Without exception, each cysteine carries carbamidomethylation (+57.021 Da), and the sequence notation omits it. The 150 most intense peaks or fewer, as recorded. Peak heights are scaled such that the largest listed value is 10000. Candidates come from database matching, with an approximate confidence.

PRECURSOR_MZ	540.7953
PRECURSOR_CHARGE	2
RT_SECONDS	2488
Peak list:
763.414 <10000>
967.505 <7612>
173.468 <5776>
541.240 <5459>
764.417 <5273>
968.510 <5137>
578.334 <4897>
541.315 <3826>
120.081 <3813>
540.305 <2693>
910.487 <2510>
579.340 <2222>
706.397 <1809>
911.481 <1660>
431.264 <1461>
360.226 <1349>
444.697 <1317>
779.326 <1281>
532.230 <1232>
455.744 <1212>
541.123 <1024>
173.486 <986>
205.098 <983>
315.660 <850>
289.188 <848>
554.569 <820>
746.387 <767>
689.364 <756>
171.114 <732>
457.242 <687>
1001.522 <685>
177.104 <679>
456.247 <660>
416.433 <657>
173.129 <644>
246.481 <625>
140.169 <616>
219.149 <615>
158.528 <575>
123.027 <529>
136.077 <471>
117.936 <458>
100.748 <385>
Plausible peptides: {"LGFGQFAAAAK": "near certain, 99%"}
Modifications: none
Molecular formula: C51H77N13O13
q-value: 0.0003
Annotation: 289.188 y3 +AAK; 360.226 y4 +A; 431.264 y5 +A; 578.334 y6 +F; 706.397 y7 +Q; 763.414 y8 +G; 910.487 y9 +F; 455.744 y9^2; 967.505 y10 +G; 171.114 b2 +LG; 689.364 y7-NH3; 746.387 y8-NH3; 177.104 GF-CO internal; 205.098 GF internal; 120.081 immonium F; 456.247 y9^2 13C; 579.340 y6 13C; 764.417 y8 13C; 968.510 y10 13C

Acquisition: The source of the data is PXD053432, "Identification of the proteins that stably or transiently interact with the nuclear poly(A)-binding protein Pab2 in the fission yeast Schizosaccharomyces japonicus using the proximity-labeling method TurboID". Taxon: Schizosaccharomyces japonicus. Protease used: trypsin. Instrument: Orbitrap Fusion, HCD.